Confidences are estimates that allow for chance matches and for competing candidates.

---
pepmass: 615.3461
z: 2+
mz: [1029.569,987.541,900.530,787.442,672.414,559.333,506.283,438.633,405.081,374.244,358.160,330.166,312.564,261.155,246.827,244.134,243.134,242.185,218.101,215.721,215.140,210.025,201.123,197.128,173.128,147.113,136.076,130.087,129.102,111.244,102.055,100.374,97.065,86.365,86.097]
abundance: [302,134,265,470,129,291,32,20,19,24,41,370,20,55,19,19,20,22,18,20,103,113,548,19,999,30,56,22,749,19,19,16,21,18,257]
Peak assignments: 147.113 (y1 +K), 559.333 (y5), 672.414 (y6 +I), 787.442 (y7 +D), 900.530 (y8 +I), 1029.569 (y9 +E), 201.123 (b2 +SI), 330.166 (b3 +E), 129.102 (y1-18), 130.087 (y1-17), 506.283 (y9-18^2+), 173.128 (a2), 215.140 (internal IE-28), 243.134 (internal IE), 358.160 (internal EID), 86.097 (imm L/I), 102.055 (imm E)
Rank 1: SIEIDIANARK (confidence 99%)
Formula: C52H92N16O18 | Calculated monoisotopic mass: 1228.6776 Da | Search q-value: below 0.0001 | From protein: TPR repeat protein (NVIE_008090, A0A060HN84) | Neutral mass: 1228.678 Da

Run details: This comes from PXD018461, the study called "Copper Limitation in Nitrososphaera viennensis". Sample from Nitrososphaera viennensis EN76. Biomass filtered, bead-beating lysis, TRIzol protein extraction, methanol/acetone wash, in-solution Lys-C/trypsin digestion, desalting; 0.5 µg peptides on EASY-Spray C18, label-free DDA HCD on Q Exactive Plus. Digested with trypsin. Recorded on Q Exactive Plus. Where isotope peaks gave a fragment's charge, it was converted to its singly charged m/z.